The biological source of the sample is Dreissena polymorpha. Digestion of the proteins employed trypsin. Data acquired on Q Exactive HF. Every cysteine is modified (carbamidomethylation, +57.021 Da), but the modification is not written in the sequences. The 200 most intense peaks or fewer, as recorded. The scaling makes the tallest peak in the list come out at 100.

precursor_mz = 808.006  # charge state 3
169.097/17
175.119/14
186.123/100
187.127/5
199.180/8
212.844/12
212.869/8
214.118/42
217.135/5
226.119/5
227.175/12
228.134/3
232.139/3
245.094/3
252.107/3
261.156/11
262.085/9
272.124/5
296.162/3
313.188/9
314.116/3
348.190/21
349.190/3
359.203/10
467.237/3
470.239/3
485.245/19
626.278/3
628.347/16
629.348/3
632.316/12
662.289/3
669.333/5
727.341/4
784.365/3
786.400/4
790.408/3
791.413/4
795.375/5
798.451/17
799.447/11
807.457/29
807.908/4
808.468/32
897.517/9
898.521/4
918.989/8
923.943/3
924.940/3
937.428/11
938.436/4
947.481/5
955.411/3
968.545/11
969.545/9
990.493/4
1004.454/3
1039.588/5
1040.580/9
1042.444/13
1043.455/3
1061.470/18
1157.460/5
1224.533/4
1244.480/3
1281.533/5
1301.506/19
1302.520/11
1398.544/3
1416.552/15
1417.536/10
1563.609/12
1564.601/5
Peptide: NVVDGLNM[Oxidation]FDGSDSCYFHSGGK, 0.99
Molecular formula: C102H148N28O37S2
Calculated mass: 2421.0002 Da
Explained intensity: 48%
Backbone bonds with an ion: 14 of 21
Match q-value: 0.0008
Neutral mass: 2420.996 Da
What each peak is: a2 = 186.123; a2 iso1 = 187.127; b2 = 214.118; internal LN = 228.134; y3 = 261.156; internal NM[Oxidation] = 262.085; internal VDG = 272.124; b3-NH3 = 296.162; b3 = 313.188; y4 = 348.190; y4 iso1 = 349.190; y5-H2O = 467.237; y5 = 485.245; y6 = 632.316; y7 = 795.375; y8 = 955.411; y9 = 1042.444; y9 iso1 = 1043.455; y10 = 1157.460; y11 = 1244.480; y12 = 1301.506; y12 iso1 = 1302.520; y13-H2O = 1398.544; y13 = 1416.552; y14 = 1563.609; y14 iso1 = 1564.601